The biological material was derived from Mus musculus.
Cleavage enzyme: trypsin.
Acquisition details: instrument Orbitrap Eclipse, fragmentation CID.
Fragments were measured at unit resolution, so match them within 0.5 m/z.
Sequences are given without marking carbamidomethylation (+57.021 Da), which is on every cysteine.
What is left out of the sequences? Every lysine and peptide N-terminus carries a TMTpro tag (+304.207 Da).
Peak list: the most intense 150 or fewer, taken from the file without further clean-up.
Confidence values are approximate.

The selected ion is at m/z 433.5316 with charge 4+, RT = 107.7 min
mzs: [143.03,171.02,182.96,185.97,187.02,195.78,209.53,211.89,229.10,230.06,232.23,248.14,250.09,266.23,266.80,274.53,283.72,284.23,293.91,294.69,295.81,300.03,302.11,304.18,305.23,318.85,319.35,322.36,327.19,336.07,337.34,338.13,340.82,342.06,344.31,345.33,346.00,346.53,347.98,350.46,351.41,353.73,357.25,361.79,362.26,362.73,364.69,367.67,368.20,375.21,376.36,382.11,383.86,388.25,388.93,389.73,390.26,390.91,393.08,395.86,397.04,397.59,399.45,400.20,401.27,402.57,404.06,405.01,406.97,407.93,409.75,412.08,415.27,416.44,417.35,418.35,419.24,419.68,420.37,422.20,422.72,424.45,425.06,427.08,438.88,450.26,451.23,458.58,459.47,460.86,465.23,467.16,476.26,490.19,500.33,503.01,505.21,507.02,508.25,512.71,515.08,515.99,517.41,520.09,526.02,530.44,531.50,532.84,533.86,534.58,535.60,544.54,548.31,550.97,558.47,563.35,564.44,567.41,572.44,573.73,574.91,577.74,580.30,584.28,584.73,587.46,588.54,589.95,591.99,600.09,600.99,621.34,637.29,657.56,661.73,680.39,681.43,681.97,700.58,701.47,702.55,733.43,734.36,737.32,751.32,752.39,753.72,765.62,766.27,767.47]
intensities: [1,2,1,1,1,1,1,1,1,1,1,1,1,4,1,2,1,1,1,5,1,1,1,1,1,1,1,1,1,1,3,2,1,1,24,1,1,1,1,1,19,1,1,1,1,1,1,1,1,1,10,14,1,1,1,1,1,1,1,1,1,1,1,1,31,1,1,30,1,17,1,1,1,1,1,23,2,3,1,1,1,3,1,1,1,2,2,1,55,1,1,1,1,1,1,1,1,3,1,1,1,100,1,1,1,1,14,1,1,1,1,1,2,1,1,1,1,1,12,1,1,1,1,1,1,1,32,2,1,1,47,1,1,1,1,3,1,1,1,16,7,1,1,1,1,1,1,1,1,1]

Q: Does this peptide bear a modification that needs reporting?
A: No, there is none to report.

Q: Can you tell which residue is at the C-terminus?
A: K, lysine.

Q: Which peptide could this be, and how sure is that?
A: {"ILGLLDTHLK": 0.99}

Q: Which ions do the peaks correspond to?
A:
b2 2+: 266.23
b3 2+: 294.69
y6 3+: 344.31
y3 2+ or b4 2+: 351.41
y7 3+: 382.11
y8 3+: 401.27
b5 2+: 407.93
b1: 418.35
b1 M+1: 419.24
y1: 451.23
y5 2+: 459.47
y6 2+ or b7 2+: 515.99
b2: 531.50
y7 2+: 572.44
b3: 588.54
y8 2+: 600.99
y3 or b4: 701.47